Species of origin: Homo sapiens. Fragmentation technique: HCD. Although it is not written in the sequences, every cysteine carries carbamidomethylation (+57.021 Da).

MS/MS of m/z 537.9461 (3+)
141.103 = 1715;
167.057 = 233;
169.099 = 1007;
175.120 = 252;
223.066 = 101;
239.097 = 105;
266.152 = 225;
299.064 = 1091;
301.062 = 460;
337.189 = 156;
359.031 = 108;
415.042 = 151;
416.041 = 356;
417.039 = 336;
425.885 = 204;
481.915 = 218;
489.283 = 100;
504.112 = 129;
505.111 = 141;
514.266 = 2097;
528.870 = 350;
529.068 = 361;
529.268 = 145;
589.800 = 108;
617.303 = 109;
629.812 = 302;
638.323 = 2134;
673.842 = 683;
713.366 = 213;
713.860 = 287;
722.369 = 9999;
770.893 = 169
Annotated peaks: 141.103: a2, 169.099: b2, 175.120: y1, 266.152: b3, 337.189: b4, 481.915: y13+++, 489.283: y4, 514.266: y14+++, 589.800: y10++, 617.303: b12-H2O++, 629.812: y11-NH3++, 638.323: y11++, 673.842: y12++, 713.366: y13-H2O++, 713.860: y13-NH3++, 722.369: y13++, 770.893: y14++
Proposed peptide: APPAPSSTEREQSVR (confidence 99%)
Modified residues: none
Formula: C66H110N22O25
Calculated monoisotopic mass: 1610.8012 Da
Share of listed intensity explained: 82%
Source protein: TBC1 domain family member 14 (TBC1D14, Q9P2M4)
Location: 111-125
Taxon: Homo sapiens
Neutral mass: 1610.816 Da